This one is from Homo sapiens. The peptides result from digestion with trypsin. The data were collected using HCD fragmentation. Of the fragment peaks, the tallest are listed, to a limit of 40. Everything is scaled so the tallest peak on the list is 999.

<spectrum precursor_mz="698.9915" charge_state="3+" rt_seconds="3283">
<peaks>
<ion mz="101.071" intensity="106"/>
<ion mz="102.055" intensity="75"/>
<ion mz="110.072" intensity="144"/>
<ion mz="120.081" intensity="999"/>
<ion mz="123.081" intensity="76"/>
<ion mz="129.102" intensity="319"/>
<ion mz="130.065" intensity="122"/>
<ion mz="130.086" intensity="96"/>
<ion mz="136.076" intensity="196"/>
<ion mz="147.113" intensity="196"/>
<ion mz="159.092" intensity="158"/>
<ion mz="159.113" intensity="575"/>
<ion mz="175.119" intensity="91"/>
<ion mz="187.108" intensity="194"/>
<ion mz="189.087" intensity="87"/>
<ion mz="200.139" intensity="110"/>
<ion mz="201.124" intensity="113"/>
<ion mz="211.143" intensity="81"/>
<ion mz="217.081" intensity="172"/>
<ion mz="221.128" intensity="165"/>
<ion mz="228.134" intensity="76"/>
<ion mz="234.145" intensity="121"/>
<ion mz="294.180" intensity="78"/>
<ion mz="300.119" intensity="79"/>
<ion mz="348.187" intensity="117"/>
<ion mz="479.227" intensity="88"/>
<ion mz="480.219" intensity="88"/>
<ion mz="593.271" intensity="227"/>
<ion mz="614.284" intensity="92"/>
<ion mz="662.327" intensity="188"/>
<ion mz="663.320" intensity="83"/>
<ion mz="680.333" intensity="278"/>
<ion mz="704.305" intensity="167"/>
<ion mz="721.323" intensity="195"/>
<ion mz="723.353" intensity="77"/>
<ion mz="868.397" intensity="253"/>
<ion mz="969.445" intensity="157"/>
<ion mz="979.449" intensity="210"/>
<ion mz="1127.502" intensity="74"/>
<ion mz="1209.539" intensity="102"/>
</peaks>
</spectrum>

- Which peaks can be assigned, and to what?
  120.081 imm. F, 129.102 y1-H2O, 680.333 b6, 868.397 y7, 593.271 y5, 979.449 b9, 147.113 y1, 721.323 y6, 662.327 b6-H2O, 704.305 y6-NH3, 969.445 y8, 110.072 imm. H, 234.145 y2, 348.187 y3, 201.124 internal-SL, 200.139 a2, 101.071 imm. Q, 1209.539 b11-H2O, 130.086 y1-NH3, 614.284 b11++, 480.219 b4, 479.227 y4, 211.143 internal-LP, 300.119 internal-PSD, 228.134 b2

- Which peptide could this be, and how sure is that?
  NLN[Deamidated]HSLPSDFTFQNMNSK [probable, 85%]; or N[Deamidated]LNHSLPSDFTFQNMNSK [outside chance, 15%]

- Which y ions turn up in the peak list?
  y1, y2, y3, y4, y5, y6, y7 and y8.

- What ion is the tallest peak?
  m/z 120.081, ion imm. F, the immonium ion of phenylalanine.

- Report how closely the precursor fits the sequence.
  Calculation gives m/z 698.9898, hence an error of +2.4 ppm.

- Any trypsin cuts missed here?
  None.